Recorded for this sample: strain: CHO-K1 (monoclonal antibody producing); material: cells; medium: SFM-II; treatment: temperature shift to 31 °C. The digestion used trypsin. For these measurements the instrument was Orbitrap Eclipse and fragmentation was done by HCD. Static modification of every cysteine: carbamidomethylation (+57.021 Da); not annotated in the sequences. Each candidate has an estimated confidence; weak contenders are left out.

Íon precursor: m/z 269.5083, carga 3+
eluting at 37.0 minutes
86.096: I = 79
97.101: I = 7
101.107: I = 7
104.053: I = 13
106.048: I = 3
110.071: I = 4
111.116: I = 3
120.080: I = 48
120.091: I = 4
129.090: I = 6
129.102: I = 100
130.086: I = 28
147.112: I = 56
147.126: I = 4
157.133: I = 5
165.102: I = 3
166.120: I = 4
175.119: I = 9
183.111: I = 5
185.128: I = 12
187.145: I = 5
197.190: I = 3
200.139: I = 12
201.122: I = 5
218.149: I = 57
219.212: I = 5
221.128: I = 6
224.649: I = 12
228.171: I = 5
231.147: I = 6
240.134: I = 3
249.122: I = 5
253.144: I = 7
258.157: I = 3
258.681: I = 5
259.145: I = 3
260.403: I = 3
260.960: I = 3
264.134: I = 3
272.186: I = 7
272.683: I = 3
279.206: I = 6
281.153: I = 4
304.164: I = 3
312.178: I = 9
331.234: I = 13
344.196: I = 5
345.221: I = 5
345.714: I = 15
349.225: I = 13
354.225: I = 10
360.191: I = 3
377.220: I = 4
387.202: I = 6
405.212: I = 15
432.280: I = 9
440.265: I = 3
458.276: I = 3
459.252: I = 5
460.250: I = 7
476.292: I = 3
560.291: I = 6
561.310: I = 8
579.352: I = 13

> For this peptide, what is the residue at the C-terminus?
Lysine [K].

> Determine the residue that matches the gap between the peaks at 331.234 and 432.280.
Between the peaks lies a gap of 101.046, matching threonine (T), for which the residue mass is 101.048.

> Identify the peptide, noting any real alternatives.
1. VKFTLAK - high

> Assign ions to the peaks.
86.096: imm L/I | 101.107: imm K | 120.080: imm F | 129.102: y(1)-H2O | 130.086: y(1)-NH3 | 147.112: y(1) | 157.133: int. LA-CO | 166.120: y(3)^2 | 185.128: int. LA | 200.139: y(2)-H2O | 201.122: y(2)-NH3 | 218.149: y(2) | 221.128: int. FT-CO | 228.171: b(2) | 249.122: int. FT | 331.234: y(3) | 345.221: y(6)-H2O^2 | 345.714: y(6)-NH3^2 | 354.225: y(6)^2 | 377.220: int. KFT | 432.280: y(4) | 458.276: b(4)-H2O | 459.252: b(4)-NH3 | 476.292: b(4) | 579.352: y(5)

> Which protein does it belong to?
Small ribosomal subunit protein uS4 (Rps9, A0A3L7H764), residues 46 to 52; number of other genes with the same peptide: 3.

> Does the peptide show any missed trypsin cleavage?
The count is 1, after K2.